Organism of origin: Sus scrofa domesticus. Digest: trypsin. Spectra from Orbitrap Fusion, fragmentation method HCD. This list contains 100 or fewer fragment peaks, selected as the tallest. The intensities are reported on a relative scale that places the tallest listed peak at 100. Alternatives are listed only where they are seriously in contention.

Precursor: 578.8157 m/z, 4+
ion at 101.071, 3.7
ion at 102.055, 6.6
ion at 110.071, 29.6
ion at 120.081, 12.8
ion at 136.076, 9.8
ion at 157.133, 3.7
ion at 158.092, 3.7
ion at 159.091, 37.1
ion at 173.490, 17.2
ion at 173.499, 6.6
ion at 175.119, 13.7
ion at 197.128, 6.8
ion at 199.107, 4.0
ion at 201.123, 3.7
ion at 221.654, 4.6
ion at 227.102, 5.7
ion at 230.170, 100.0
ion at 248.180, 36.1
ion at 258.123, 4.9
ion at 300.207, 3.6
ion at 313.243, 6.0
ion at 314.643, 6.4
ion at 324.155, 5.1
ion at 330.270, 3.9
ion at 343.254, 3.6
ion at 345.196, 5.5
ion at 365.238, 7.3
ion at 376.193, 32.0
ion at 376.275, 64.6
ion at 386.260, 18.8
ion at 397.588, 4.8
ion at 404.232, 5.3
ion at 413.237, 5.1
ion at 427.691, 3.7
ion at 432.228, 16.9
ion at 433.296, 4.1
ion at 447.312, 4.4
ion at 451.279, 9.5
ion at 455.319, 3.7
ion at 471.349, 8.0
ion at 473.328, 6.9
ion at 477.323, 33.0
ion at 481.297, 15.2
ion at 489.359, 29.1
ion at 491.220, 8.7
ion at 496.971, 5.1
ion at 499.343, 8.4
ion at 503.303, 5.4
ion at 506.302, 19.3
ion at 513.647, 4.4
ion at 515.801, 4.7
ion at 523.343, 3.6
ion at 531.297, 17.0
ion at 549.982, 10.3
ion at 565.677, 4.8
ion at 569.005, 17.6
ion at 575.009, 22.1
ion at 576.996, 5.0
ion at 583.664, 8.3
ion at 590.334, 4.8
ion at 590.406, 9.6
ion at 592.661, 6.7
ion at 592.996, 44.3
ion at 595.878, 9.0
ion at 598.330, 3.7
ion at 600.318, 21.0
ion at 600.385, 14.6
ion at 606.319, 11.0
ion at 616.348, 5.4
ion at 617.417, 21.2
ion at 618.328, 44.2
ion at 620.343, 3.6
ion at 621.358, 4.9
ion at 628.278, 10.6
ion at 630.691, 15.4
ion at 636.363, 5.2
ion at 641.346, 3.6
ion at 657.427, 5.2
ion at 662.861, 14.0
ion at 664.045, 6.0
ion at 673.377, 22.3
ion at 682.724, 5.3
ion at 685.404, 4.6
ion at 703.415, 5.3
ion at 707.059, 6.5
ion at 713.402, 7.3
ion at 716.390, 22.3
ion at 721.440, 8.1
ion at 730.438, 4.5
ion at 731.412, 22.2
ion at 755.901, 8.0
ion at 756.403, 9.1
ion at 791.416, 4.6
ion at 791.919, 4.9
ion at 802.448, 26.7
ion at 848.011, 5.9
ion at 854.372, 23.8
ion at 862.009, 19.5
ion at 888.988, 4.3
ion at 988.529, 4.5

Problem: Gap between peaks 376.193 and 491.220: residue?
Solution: The match is aspartate (D): gap 115.027, residue mass 115.027.

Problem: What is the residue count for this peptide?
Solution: Residues: 17.

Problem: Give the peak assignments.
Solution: y1 +R (175.12) | y4 +GGS (376.19) | y5 +D (491.22) | y6 +H (628.28) | y6^2 (314.64) | y8 +PE (854.37) | y8^2 (427.69) | y9^2 +K(tmt) (606.32) | y10^2 +L (662.86) | y11^2 +W (755.90) | y12^2 +A (791.42) | b1 +(tmt)-D (345.20) | b2 +S (432.23) | b3 +V (531.30) | b4 +S (618.33) | b5 +L (731.41) | b6 +A (802.45) | b7 +W (988.53) | y1-NH3 (158.09) | b4-H2O (600.32) | b5-H2O (713.40) | a2 (404.23) | a3 (503.30) | a4 (590.33) | a5 (703.42) | internal WLK(tmt) (657.43) | imm(E) (102.06) | imm(H) (110.07) | imm(W) (159.09) | whole tag (230.17) | y11^2 M+1 (756.40) | y12^2 M+1 (791.92)

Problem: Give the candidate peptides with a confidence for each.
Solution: (tmt)-DSVSLAWLK(tmt)PEHDGGSR
P(correct): 99%
Next best: none in contention

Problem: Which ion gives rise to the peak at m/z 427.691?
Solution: m/z 427.691, ion y8^2, the last 8 residues (PEHDGGSR), charge 2+.

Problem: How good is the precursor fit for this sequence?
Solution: Theory gives m/z 578.8154; the error is then +0.5 ppm.